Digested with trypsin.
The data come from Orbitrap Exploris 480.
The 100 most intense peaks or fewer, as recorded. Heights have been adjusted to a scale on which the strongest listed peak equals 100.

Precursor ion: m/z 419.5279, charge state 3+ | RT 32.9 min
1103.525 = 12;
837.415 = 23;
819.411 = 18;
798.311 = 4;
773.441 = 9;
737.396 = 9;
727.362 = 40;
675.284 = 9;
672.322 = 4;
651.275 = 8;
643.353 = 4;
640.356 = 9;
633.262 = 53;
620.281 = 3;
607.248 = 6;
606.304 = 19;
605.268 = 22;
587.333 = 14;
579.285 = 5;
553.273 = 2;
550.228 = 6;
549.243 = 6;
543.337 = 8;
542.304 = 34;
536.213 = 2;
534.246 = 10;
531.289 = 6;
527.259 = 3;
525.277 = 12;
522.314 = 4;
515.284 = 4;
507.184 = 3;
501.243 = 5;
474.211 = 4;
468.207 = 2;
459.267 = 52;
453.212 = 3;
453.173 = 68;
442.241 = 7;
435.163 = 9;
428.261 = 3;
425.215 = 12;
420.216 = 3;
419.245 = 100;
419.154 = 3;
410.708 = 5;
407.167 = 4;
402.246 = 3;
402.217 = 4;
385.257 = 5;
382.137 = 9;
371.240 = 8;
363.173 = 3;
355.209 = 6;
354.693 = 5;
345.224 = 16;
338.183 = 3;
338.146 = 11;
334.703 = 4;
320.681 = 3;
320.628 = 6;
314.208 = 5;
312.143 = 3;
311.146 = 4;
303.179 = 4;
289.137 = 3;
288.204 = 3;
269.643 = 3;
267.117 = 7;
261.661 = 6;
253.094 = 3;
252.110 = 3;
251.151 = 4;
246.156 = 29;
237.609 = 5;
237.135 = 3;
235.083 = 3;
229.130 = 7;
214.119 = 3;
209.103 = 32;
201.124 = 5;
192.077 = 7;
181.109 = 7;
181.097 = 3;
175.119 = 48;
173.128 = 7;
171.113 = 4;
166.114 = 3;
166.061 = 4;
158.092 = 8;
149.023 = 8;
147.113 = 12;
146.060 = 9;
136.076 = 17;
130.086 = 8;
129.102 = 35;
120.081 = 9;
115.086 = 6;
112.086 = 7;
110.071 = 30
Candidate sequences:
  AHEDPTM[+15.9949]NVAR | confident
Modified residues: oxidation on M7 | Error: +0.3 ppm | Intensity explained: 43% | Bond coverage: 9 of 10 | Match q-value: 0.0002
Interpreted peaks:
m/z 110.071: imm(H)
m/z 112.086: imm(R-NH3)
m/z 158.092: y1-NH3
m/z 171.113: int(VA)
m/z 175.119: y1
m/z 181.109: a2
m/z 209.103: b2
m/z 214.119: int(NV)
m/z 229.130: y2-NH3
m/z 246.156: y2
m/z 338.146: b3
m/z 345.224: y3
m/z 382.137: int(HED)
m/z 435.163: b4-H2O
m/z 442.241: y4-NH3
m/z 453.173: b4
m/z 459.267: y4
m/z 542.304: y5-CH4SO
m/z 550.228: b5
m/z 606.304: y5
m/z 633.262: b6-H2O
m/z 643.353: y6-CH4SO
m/z 651.275: b6
m/z 798.311: b7